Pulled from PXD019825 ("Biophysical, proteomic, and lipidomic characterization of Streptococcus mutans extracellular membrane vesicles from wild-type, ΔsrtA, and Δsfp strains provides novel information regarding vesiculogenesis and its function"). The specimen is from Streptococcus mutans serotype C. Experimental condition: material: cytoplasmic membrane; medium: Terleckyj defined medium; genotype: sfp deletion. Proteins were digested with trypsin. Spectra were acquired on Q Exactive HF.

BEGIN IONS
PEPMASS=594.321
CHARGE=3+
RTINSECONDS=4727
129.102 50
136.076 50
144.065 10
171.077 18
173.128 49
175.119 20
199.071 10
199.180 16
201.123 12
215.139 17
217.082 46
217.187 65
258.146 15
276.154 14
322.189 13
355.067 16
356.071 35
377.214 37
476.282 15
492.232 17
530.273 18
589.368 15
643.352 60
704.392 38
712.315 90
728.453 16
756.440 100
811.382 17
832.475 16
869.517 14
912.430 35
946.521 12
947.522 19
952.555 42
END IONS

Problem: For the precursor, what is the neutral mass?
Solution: The neutral mass is 1779.941 Da, from (m/z − 1.00728) × 3.

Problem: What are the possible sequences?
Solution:
#1 FRPELLITVGYTDEK | firm

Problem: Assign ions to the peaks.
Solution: {"y2 +EK": 276.154, "y4 +TD": 492.232, "y6 +GY": 712.315, "y7 +V": 811.382, "y8 +T": 912.430, "b4": 530.273, "b5 +L": 643.352, "b6 +L": 756.440, "b7 +I": 869.517, "y1-H2O": 129.102, "y2-H2O": 258.146, "b8-H2O": 952.555, "internal TV-CO": 173.128, "internal TD-H2O": 199.071, "internal TV": 201.123, "internal IT": 215.139, "internal TD": 217.082, "imm(Y)": 136.076}